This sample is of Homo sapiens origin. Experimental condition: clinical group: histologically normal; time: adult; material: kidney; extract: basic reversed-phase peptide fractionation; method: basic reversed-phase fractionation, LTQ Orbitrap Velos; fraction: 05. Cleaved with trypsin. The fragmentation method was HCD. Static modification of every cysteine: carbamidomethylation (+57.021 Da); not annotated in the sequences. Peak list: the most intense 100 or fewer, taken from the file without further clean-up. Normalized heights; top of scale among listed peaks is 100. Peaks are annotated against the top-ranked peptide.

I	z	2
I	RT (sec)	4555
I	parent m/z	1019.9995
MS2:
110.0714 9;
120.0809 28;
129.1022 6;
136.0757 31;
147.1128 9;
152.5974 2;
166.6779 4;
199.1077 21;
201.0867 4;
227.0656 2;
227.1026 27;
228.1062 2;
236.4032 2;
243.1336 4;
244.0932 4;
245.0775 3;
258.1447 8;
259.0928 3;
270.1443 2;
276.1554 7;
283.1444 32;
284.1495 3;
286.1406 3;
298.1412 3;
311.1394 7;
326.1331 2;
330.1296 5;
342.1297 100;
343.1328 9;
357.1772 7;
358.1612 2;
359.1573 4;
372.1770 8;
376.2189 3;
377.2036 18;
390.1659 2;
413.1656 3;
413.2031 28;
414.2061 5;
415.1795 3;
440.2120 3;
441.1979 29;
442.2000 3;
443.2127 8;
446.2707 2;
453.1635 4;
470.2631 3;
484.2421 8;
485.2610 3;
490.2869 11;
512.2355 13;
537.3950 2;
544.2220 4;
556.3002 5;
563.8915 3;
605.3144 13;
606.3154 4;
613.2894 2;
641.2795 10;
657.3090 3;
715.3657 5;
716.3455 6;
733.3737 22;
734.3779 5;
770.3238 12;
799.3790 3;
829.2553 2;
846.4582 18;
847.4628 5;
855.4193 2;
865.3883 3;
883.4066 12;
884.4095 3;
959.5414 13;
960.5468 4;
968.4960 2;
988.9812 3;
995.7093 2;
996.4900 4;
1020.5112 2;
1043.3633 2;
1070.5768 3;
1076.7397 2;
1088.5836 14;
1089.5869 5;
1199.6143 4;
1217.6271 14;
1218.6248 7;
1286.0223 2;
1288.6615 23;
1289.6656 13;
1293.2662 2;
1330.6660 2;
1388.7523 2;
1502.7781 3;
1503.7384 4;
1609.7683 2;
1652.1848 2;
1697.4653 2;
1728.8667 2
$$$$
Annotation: y1 at 147.1128 | y2 at 276.1554 | y3 at 377.2036 | y4 at 490.2869 | y5 at 605.3144 | y6 at 733.3737 | y7 at 846.4582 | y8 at 959.5414 | y9 at 1088.5836 | y10 at 1217.6271 | y11 at 1288.6615 | y15 at 1728.8667 | b2 at 311.1394 | y1-H2O at 129.1022 | y2-H2O at 258.1447 | y6-H2O at 715.3657 | y6-NH3 at 716.3455 | y9-H2O at 1070.5768 | y10-H2O at 1199.6143 | a2 at 283.1444 | internal DVA at 286.1406 | internal AEE at 330.1296 | internal PED at 342.1297 | internal IQD at 357.1772 | internal EEL at 372.1770 | internal YPE at 390.1659 | internal EDVA at 415.1795 | internal PEDV at 441.1979 | internal AEEL at 443.2127 | internal LIQD at 470.2631 | internal EELI at 485.2610 | internal PEDVA at 512.2355 | internal PEDVAE at 641.2795 | immonium F at 120.0809 | immonium Y at 136.0757 | a2 isotope at 284.1495 | internal PED isotope at 343.1328 | internal PEDV isotope at 442.2000 | y5 isotope at 606.3154 | y6 isotope at 734.3779 | y7 isotope at 847.4628 | y8 isotope at 960.5468 | y9 isotope at 1089.5869 | y10 isotope at 1218.6248 | y11 isotope at 1289.6656
Assignment: FYPEDVAEELIQDITQ[+0.9840]K
Probability: 99%
Elemental formula: C92H139N19O33
Calculated mass: 2037.9783 Da
Explained intensity: 69%
Backbone bonds with an ion: 12 of 16
Source protein: Ezrin (EZR, P15311)
Protein's organism: Homo sapiens
Precursor neutral mass: 2037.984 Da